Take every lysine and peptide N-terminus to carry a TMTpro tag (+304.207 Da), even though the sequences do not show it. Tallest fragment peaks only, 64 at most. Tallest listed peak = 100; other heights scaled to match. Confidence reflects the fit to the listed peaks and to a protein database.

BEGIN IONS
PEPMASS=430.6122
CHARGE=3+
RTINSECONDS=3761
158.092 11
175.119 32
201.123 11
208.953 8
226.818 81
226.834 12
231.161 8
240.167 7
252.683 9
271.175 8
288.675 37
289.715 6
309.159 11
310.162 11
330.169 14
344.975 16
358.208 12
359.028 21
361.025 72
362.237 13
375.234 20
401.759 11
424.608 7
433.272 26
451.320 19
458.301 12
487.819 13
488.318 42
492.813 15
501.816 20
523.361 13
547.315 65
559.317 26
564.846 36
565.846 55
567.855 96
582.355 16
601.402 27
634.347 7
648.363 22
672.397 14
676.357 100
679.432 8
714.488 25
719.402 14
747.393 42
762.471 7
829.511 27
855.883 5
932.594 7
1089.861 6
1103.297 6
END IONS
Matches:
1. RDILISLR, 0.50
2. RDIILSLR, 0.50
Precursor neutral mass: 1288.815 Da
Annotation for the leading candidate: 488.318 -> y4; 288.675 -> b2^2+; 175.119 -> y1; 601.402 -> y5; 829.511 -> y7; 559.317 -> b2-NH3; 714.488 -> y6; 375.234 -> y3; 501.816 -> b6^2+; 492.813 -> b6-H2O^2+; 672.397 -> b3-NH3; 458.301 -> b5^2+; 358.208 -> y3-NH3; 158.092 -> y1-NH3; 401.759 -> b4^2+; 231.161 -> b1^2+; 271.175 -> y2-NH3; 424.608 -> prec-H2O^3+

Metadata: Digestion was done with trypsin. Instrument for these spectra: Orbitrap Fusion Lumos.